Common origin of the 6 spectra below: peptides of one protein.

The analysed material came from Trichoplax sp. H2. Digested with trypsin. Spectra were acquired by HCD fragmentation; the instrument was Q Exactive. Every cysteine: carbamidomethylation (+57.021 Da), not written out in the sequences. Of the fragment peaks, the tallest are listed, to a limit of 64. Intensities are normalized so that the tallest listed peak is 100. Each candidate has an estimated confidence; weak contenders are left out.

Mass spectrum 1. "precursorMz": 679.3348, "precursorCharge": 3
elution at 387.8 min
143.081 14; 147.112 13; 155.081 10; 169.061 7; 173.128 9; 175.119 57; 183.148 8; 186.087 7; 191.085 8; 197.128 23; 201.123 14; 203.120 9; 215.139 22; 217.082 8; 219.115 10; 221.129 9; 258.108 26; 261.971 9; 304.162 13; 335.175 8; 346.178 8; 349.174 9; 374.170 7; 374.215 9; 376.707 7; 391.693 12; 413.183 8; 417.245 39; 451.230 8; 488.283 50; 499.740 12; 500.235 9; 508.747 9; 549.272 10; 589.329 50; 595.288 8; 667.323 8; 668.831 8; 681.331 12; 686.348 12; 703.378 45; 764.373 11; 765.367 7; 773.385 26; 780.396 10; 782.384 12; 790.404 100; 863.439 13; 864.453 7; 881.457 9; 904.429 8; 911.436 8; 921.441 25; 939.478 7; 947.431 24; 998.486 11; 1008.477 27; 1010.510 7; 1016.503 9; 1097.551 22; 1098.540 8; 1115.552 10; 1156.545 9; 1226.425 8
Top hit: VPFEHGLTFSMSNTALER - firm
Labelled peaks:
175.119	y1
197.128	b2
215.139	internal LT
304.162	y2
374.170	internal PFE
417.245	y3
488.283	y4
549.272	b10-18^2
589.329	y5
667.323	b6
681.331	internal PFEHGL
686.348	y6-17
703.378	y6
773.385	y7-17
780.396	b7
782.384	y14^2
790.404	y7
863.439	b8-18
881.457	b8
904.429	y8-17
911.436	y16-18^2
921.441	y8
1008.477	y9
1010.510	b9-18
1097.551	b10-18
1115.552	b10

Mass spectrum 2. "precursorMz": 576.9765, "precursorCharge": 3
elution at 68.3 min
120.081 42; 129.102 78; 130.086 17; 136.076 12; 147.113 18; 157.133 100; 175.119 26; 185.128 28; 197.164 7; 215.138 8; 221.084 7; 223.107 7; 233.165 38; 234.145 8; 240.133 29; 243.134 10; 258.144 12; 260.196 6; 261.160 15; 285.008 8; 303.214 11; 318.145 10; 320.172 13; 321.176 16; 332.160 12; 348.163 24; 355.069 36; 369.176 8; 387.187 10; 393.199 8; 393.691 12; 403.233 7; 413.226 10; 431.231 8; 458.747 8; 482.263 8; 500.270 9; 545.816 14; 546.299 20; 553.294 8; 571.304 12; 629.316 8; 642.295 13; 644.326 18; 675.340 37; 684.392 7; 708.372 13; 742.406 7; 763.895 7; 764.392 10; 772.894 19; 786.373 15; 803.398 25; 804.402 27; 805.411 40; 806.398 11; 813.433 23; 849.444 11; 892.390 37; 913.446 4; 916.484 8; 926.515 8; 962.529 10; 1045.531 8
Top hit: AIEKELEIQENERK - firm
Labelled peaks:
129.102	y1-18
130.086	y1-17
147.113	y1
157.133	a2
185.128	b2
303.214	y2
369.176	internal EKE-18
387.187	internal EKE
393.199	y6-18^2
393.691	y6-17^2
458.747	y7^2
500.270	internal IEKE
546.299	y4
553.294	b5-18
571.304	b5
644.326	y10^2
675.340	y5
684.392	b6
708.372	y11^2
763.895	y12-18^2
764.392	y12-17^2
772.894	y12^2
786.373	y6-17
803.398	y6
813.433	b7
916.484	y7
926.515	b8
1045.531	y8

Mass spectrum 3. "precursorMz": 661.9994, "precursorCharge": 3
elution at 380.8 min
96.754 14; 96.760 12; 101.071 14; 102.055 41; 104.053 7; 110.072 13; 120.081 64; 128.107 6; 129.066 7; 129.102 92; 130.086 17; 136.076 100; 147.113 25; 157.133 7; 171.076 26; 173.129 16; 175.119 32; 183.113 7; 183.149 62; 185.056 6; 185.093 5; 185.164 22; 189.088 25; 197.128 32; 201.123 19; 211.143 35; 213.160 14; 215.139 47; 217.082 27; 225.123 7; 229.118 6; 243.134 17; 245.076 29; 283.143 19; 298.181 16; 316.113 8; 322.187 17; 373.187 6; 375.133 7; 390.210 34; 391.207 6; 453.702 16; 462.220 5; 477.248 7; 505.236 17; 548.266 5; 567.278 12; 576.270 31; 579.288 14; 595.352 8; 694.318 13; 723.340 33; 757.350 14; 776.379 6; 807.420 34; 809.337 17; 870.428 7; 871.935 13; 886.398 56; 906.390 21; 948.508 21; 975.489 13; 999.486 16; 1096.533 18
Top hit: VTDCVISIPIYFADSQR - firm
Labelled peaks:
101.071	immonium Q
120.081	immonium F
136.076	immonium Y
173.129	a2
175.119	y1
183.113	b2-18
201.123	b2
373.187	y3-17
375.133	internal DCV
390.210	y3
505.236	y4
576.270	y5
723.340	y6
757.350	b7-18
870.428	b8-18
886.398	y7
999.486	y8
1096.533	y9
Another precursor seems to contribute: ELEPIRIDLPDDQEFR, charge 3, m/z 662.33; its peaks: b2 243.134, y2 322.187, y4 579.288, y5 694.318, y6 809.337, y7 906.390

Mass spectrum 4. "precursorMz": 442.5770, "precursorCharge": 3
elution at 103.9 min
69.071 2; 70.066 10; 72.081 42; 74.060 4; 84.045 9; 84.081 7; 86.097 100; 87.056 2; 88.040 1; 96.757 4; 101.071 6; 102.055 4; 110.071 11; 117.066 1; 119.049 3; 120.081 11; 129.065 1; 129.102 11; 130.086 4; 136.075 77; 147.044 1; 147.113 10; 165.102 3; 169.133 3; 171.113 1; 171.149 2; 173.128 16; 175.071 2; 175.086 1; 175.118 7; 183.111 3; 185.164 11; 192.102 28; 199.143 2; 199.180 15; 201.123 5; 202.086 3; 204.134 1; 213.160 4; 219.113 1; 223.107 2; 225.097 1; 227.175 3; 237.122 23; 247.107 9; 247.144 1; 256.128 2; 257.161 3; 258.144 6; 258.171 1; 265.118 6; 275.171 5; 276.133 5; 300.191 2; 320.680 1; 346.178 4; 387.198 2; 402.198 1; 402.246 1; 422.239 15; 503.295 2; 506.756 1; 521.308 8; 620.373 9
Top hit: ILSSVADHTLGGR - good
Labelled peaks:
72.081	immonium V
74.060	immonium T
86.097	immonium L/I
88.040	immonium D
110.071	immonium H
175.118	y1
199.180	a2
227.175	b2
258.144	internal SVA
320.680	y6^2
402.246	y4
503.295	y5
506.756	y10^2

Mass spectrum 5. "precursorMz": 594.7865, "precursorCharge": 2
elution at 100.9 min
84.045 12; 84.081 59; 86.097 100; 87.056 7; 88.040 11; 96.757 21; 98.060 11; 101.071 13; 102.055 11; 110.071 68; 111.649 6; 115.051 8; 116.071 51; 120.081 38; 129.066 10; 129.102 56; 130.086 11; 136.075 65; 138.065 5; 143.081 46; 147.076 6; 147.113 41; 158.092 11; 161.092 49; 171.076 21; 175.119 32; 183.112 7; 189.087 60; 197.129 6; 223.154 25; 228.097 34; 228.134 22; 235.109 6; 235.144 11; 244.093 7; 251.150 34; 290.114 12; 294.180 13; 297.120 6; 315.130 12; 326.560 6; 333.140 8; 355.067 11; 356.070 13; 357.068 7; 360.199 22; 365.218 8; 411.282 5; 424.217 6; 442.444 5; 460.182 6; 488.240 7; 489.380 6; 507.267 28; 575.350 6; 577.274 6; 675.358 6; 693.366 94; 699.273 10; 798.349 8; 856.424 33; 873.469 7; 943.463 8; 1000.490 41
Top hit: STGSYVSFGQR - firm
Labelled peaks:
84.045	immonium Q-17
101.071	immonium Q
120.081	immonium F
136.075	immonium Y
158.092	y1-17
161.092	a2
171.076	b2-18
175.119	y1
189.087	b2
228.097	b3-18
235.109	internal SF
315.130	b4-18
333.140	b4
360.199	y3
507.267	y4
577.274	y5-17
675.358	y6-18
693.366	y6
856.424	y7
943.463	y8
1000.490	y9

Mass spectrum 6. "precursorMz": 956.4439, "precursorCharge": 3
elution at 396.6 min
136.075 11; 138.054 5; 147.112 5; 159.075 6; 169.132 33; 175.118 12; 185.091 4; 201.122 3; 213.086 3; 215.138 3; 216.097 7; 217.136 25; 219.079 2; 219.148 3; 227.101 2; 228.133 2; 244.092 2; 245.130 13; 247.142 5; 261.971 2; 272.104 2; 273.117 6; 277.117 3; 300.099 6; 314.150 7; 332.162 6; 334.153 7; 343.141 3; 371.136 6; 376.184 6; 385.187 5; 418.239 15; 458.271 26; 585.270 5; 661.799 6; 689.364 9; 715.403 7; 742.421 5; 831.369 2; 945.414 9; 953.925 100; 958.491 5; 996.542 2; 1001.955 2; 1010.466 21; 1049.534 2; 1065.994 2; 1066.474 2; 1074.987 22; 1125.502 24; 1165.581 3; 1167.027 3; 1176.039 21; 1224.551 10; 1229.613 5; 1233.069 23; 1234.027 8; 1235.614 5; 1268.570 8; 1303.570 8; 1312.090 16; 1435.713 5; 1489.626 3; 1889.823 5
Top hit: LMSANTTEIPMNIECLMNDRDVSGR - firm
Labelled peaks:
159.075	internal SA
175.118	y1
216.097	internal NT
217.136	a2
219.079	internal MS
228.133	internal NI
245.130	b2
273.117	internal SAN
314.150	b3-18
332.162	b3
343.141	internal PMN
385.187	b4-18
418.239	y4
585.270	internal PMNIE
661.799	y11^2
689.364	y6
831.369	y14-17^2
945.414	y16-17^2
953.925	y16^2
1001.955	y17-17^2
1010.466	y17^2
1066.474	y18-17^2
1074.987	y18^2
1125.502	y19^2
1167.027	y20-18^2
1176.039	y20^2
1224.551	y21-17^2
1268.570	y22^2
1303.570	y23-17^2
1312.090	y23^2
1889.823	y16-17

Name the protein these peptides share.
Uncharacterized protein (TRIADDRAFT_25019, B3RXU7, Trichoplax adhaerens).

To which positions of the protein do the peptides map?
STGSYVSFGQR (34-44), VTDCVISIPIYFADSQR (137-153), ILSSVADHTLGGR (223-235), LMSANTTEIPMNIECLMNDRDVSGR (277-301), VPFEHGLTFSMSNTALER (553-570), AIEKELEIQENERK (571-584).

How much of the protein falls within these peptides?
12% coverage, from 98 of 816 residues.